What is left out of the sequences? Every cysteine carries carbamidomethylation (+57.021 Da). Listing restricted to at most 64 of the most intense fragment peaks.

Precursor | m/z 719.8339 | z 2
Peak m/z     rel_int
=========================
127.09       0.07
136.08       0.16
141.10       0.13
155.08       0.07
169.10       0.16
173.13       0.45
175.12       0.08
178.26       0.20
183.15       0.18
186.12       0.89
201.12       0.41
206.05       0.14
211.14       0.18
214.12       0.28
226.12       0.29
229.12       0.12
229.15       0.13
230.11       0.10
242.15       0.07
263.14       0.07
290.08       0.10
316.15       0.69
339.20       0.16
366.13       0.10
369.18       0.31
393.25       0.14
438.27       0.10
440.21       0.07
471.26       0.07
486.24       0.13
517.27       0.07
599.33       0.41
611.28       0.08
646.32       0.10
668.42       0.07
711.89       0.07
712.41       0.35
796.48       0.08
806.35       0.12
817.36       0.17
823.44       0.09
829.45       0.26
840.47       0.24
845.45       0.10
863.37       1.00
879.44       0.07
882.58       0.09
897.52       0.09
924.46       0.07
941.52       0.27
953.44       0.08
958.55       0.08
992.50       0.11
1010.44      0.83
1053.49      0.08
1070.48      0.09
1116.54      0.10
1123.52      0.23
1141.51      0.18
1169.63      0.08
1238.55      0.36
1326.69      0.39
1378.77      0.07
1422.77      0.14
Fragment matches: y1 +R (175.12), y4 +VT[Formyl]N (517.27), y5 +E (646.32), y6 +C (806.35), y7 +G (863.37), y8 +F (1010.44), y9 +L (1123.52), y10 +D (1238.55), b2 +SL (201.12), b3 +D (316.15), a2 (173.13)
Possible identities:
1. SLDLFGCEVT[Formyl]NR (highly likely, 85%)
Theoretical neutral mass: 1437.6558 Da; Precursor error: -1.8 ppm; Bonds covered: 8 of 11; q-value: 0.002; Protein's organism: Mus musculus; Precursor neutral mass: 1437.653 Da; Residues whose order the peaks leave open: S1-L2, V9-N11

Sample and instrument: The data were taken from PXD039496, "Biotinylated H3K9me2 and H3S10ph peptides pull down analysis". The sample material stems from Mus musculus. The sample: strain: EGFP-SSC cell line; material: spermatogonial stem cell lysate; treatment: H3K9me2 peptide bait; time: 48 h differentiation co-culture; extract: biotin-streptavidin peptide pull-down, on-bead digest. Protease: trypsin. The instrument in this experiment was Orbitrap Fusion Lumos. Processing: isotope clusters collapsed and converted to charge 1; other peaks left as measured.